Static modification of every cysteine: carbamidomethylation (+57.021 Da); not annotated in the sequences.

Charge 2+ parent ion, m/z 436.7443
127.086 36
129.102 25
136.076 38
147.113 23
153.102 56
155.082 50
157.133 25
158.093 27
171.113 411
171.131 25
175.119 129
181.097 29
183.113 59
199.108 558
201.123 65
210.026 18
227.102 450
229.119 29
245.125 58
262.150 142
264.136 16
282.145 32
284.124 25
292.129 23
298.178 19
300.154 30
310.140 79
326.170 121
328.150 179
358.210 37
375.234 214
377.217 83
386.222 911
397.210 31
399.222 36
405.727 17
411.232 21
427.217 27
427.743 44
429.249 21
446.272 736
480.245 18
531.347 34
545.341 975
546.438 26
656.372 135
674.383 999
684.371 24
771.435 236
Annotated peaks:
m/z 175.119: y1 +R
m/z 262.150: y2 +S
m/z 375.234: y3 +L
m/z 446.272: y4 +A
m/z 545.341: y5 +V
m/z 674.383: y6 +E
m/z 771.435: y7 +P
m/z 386.222: y7++
m/z 199.108: b2 +TP
m/z 328.150: b3 +E
m/z 427.217: b4 +V
m/z 158.093: y1-NH3
m/z 245.125: y2-NH3
m/z 358.210: y3-NH3
m/z 429.249: y4-NH3
m/z 656.372: y6-H2O
m/z 377.217: y7-H2O++
m/z 181.097: b2-H2O
m/z 310.140: b3-H2O
m/z 480.245: b5-H2O
m/z 171.113: a2
m/z 300.154: a3
m/z 399.222: a4
m/z 427.743: p-H2O++
m/z 183.113: int(LS-H2O)
m/z 201.123: int(LS)
m/z 227.102: int(PE)
m/z 229.119: int(EV)
m/z 326.170: int(PEV)
m/z 397.210: int(PEVA)
Call: TPEVALSR
Match confidence: 99%
PTMs: none | Molecular formula: C37H65N11O13 | Monoisotopic mass: 871.4763 Da | Intensity explained: 93% | Backbone bonds with an ion: 7 of 7 | Taxon: Escherichia coli | Residues whose order the peaks leave open: none

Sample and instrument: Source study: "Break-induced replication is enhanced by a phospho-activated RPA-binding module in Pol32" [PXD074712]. The study covers Escherichia coli and Saccharomyces cerevisiae. Sample details: material: recombinant Trx-Pol32 RBM (aa 248-264) fusion protein expressed in E. coli; treatment: in vitro kinase reaction with TAP-tagged Cdc7. Peptides were produced with trypsin as the protease. Acquisition: HCD on Orbitrap Exploris 480.